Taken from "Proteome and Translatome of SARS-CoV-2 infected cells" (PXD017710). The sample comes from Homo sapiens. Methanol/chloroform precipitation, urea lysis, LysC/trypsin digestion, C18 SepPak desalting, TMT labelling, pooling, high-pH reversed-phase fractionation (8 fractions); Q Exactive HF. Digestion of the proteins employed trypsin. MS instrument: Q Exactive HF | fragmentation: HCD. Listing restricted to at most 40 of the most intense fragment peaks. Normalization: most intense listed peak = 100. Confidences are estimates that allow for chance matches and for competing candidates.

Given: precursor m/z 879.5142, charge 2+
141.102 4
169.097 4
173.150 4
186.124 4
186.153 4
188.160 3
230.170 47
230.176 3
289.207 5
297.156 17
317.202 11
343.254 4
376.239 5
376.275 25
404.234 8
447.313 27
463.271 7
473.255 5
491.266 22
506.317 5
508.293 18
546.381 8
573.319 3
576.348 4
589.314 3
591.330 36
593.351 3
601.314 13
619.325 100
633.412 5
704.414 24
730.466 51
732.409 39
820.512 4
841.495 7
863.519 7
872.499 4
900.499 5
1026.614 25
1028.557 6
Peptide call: (tmt)-SSSQIPAQPSVAK(tmt)
Posterior probability: 99%
Also possible: -
Modifications: a TMT 6/10/11-plex tag on the N-terminus and a TMT 6/10/11-plex tag on K13; Chemical formula: C71[13C]8H134N18[15N]2O24; Precursor error: +2.8 ppm; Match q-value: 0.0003; From protein: Protein PRRC2C (PRRC2C, Q9Y520); Residues: 375-387; Taxon: Homo sapiens
Peak assignments:
141.102 4 int PA-CO
169.097 4 int PA
173.150 4 ?
186.124 4 ?
186.153 4 ?
188.160 3 ?
230.170 47 whole tag
230.176 3 ?
289.207 5 a1
297.156 17 int PAQ
317.202 11 b1
343.254 4 ?
376.239 5 a2
376.275 25 y1
404.234 8 b2
447.313 27 y2
463.271 7 a3
473.255 5 b3-H2O
491.266 22 b3
506.317 5 ?
508.293 18 ?
546.381 8 y3
573.319 3 ?
576.348 4 ?
589.314 3 ?
591.330 36 a4
593.351 3 ?
601.314 13 b4-H2O
619.325 100 b4
633.412 5 y4
704.414 24 a5
730.466 51 y5
732.409 39 b5
820.512 4 ?
841.495 7 y6-NH3
863.519 7 ?
872.499 4 a7
900.499 5 b7
1026.614 25 y8
1028.557 6 b8